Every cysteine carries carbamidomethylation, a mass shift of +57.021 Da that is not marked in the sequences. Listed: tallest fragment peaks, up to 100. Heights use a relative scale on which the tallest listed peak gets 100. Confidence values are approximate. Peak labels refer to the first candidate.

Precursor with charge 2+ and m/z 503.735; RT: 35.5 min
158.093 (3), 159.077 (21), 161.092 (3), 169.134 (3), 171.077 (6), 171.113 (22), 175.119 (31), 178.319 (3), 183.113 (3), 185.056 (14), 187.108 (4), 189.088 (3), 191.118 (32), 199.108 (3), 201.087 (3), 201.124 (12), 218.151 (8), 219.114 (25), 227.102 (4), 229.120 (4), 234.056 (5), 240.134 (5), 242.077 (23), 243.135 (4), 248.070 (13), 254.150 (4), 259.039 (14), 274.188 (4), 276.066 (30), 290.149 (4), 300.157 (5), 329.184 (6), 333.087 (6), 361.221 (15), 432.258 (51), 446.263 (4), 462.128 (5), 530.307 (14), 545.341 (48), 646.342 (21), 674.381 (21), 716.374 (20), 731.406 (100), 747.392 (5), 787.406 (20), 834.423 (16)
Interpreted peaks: 175.12 = y1, 274.19 = y2, 361.22 = y3, 432.26 = y4, 545.34 = y5, 674.38 = y6, 731.41 = y7, 276.07 = b2, 333.09 = b3, 462.13 = b4, 158.09 = y1-NH3, 329.18 = y6-NH3^2, 248.07 = a2, 159.08 = AS internal, 187.11 = SV internal, 243.14 = EI internal, 300.16 = GEI internal
Rank 1: DCGEIASVR (99%)
Share of listed intensity explained: 55%
Bond coverage: 7 of 8
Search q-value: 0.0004
From protein: RRM domain-containing protein (THAPS_38136, B5YM24)
Observed mass: 1005.455 Da
Apparently also in the isolation window: GLSTAEVEAK (2+), giving 171.11 = b2, 218.15 = y2, 446.26 = y4, 646.34 = y6, 747.39 = y7, 834.42 = y8

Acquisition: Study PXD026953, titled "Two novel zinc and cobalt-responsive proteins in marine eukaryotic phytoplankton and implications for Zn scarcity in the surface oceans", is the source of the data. Enzymatic digestion was performed using trypsin. The spectra were recorded on Q Exactive.